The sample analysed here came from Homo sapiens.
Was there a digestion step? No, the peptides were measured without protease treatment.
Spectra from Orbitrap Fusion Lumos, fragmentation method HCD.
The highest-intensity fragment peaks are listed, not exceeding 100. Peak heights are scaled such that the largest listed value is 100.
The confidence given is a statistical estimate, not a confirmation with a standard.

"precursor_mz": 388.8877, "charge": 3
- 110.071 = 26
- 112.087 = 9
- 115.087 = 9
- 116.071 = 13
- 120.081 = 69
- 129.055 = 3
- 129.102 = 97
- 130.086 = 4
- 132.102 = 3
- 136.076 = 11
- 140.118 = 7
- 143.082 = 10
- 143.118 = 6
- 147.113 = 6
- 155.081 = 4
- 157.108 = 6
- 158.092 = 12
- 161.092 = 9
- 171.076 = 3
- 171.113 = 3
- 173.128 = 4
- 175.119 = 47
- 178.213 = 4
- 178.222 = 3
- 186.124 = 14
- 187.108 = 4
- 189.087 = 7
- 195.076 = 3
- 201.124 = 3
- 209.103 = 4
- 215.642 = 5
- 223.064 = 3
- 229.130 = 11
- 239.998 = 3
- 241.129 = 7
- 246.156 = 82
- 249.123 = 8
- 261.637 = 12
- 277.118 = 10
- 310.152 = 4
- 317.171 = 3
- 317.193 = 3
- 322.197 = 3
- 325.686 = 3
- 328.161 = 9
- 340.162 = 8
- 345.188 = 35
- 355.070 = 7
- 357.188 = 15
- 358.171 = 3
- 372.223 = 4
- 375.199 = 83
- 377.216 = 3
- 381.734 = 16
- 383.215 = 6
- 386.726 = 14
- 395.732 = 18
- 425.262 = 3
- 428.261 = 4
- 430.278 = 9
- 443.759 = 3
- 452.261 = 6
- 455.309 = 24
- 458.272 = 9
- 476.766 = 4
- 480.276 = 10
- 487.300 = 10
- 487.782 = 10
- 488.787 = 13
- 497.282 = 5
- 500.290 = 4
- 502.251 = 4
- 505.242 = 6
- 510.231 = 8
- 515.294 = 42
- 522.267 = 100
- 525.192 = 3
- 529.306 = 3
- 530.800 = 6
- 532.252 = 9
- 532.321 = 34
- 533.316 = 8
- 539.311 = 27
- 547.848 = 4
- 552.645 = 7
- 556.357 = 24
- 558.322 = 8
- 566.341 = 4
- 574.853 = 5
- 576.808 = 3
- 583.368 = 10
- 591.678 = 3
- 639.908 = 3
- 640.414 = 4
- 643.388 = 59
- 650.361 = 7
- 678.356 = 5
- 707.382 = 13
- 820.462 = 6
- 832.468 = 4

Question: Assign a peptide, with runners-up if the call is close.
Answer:
1. STRIGKFEAR, 0.99

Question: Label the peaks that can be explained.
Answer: 112.087 immonium R-NH3, 120.081 immonium F, 143.118 internal IG-CO, 157.108 y1-H2O, 158.092 y1-NH3, 161.092 a2, 171.076 b2-H2O, 171.113 internal IG, 175.119 y1, 186.124 internal GK, 189.087 b2, 229.130 y2-NH3, 246.156 y2, 249.123 internal FE-CO, 261.637 y4^2, 277.118 internal FE, 317.171 y5-NH3^2, 317.193 a3, 322.197 b6^2, 325.686 y5^2, 328.161 b3-NH3, 345.188 b3, 357.188 y3-H2O, 358.171 y3-NH3, 375.199 y3, 383.215 prec-NH3^3, 386.726 b7-H2O^2, 395.732 b7^2, 428.261 internal TRIG, 430.278 a4, 455.309 internal RIGK, 458.272 b4, 480.276 y8-NH3^2, 487.300 a5, 488.787 y8^2, 497.282 b5-H2O, 505.242 y4-NH3, 515.294 b5, 522.267 y4, 530.800 y9-NH3^2, 539.311 y9^2, 643.388 b6, 650.361 y5, 707.382 y6, 820.462 y7